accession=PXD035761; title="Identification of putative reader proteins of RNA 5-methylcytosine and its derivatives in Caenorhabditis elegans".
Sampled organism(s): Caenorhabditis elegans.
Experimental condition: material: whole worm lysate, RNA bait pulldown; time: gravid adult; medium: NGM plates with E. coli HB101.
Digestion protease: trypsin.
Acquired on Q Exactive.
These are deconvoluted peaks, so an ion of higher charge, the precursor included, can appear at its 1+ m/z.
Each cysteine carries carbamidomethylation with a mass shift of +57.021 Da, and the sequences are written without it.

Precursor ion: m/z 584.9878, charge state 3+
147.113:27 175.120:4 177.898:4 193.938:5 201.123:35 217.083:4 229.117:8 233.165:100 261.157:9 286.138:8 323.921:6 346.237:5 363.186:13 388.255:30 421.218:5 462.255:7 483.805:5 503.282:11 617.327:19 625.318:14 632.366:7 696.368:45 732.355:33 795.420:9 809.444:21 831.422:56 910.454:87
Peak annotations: y(1) at 147.11, a(2) at 201.12, b(2) at 229.12, y(4) at 388.26, y(5) at 503.28, y(6) at 617.33, b(6) at 696.37, y(7) at 732.36, b(15)-NH3^2 at 795.42, b(7) at 809.44, y(8) at 831.42
Assignment: DLKPQNLLVDNN[+0.9840]GAIK, probability 98%
Modified residues: deamidation on N12; Formula: C76H129N21O26; Mass error: -0.1 ppm; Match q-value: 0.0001; Source protein: Cyclin-dependent kinase 1 (cdk-1, P34556); Position in protein: 146-161; Taxon: Caenorhabditis elegans; Observed mass: 1751.942 Da